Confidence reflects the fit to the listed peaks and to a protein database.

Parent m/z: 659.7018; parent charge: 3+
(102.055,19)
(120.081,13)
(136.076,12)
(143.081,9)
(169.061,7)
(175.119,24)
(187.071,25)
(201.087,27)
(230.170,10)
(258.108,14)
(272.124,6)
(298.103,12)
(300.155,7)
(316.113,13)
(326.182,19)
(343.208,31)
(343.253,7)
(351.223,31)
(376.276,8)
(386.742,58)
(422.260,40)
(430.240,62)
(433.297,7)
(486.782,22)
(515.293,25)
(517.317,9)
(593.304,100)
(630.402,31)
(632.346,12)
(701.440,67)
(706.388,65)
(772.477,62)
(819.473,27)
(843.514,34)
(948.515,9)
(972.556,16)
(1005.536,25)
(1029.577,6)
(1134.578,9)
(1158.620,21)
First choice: [TMT6plex]-ISSLAAAEGELLYSPAR
Match probability: 99%
PTMs: a TMT 6/10/11-plex tag on the N-terminus; Elemental formula: C85[13C]4H146N21[15N]O28; Theoretical neutral mass: 1976.0781 Da; Error: +2.7 ppm; Explained intensity: 78%; Backbone bonds with an ion: 14 of 16
Ion assignments: 593.30 [y5], 701.44 [b5], 706.39 [y6], 430.24 [y4], 772.48 [b6], 843.51 [b7], 630.40 [b4], 343.21 [y3], 201.09 [internal AE], 819.47 [y7], 187.07 [internal EG], 1005.54 [y9], 175.12 [y1], 1158.62 [b10], 102.06 [imm. E], 326.18 [y3-17], 972.56 [b8], 258.11 [internal AEG], 316.11 [internal EGE], 298.10 [internal EGE-18], 136.08 [imm. Y], 230.17 [whole tag], 143.08 [internal AA], 517.32 [b3], 1134.58 [y10], 948.52 [y8], 300.16 [internal GEL], 343.25 [b1], 169.06 [internal EG-18], 272.12 [internal AAE], 1029.58 [b9]

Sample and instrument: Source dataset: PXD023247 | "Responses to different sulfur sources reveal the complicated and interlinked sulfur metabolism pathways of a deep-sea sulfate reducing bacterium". In terms of species, the sample is from Oceanidesulfovibrio marinus. Recorded for this sample: run type: fraction series; strain: CS1; material: cells. Digestion of the proteins employed trypsin. MS2 spectra: HCD, acquired on Q Exactive Plus.